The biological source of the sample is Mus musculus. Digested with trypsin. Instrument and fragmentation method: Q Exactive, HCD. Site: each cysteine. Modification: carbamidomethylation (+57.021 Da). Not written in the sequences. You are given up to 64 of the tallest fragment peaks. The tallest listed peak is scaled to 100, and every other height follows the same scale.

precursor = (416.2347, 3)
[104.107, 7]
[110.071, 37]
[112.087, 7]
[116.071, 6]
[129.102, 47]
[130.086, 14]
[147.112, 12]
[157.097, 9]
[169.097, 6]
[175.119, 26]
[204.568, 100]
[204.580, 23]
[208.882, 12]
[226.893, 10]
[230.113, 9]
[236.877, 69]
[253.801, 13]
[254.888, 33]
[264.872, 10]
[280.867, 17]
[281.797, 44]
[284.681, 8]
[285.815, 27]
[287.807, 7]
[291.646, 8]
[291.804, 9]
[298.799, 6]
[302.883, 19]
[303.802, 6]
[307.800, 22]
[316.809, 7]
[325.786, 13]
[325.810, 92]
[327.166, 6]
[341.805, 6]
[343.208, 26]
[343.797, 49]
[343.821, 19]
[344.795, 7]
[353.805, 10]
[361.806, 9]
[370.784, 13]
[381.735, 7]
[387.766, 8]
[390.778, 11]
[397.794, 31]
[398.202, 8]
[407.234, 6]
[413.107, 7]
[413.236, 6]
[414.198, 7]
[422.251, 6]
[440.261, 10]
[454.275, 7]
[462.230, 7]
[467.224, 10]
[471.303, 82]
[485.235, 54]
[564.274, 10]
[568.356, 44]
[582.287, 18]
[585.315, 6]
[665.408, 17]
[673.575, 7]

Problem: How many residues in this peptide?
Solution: 12 residues in total.

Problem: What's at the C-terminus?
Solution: The residue is lysine (K).

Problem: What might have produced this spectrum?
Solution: SPTQAPPPPARK
Probability correct: 0.99

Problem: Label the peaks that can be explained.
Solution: 471.303: y4; 485.235: b5; 129.102: y1-H2O; 568.356: y5; 582.287: b6; 665.408: y6; 130.086: y1-NH3; 147.112: y1; 467.224: b5-H2O; 564.274: b6-H2O; 157.097: a2; 284.681: y5 2+; 398.202: internal PTQA; 112.087: imm. R-NH3; 381.735: y7 2+; 414.198: b4; 454.275: y4-NH3; 422.251: internal PPAR; 327.166: internal PTQ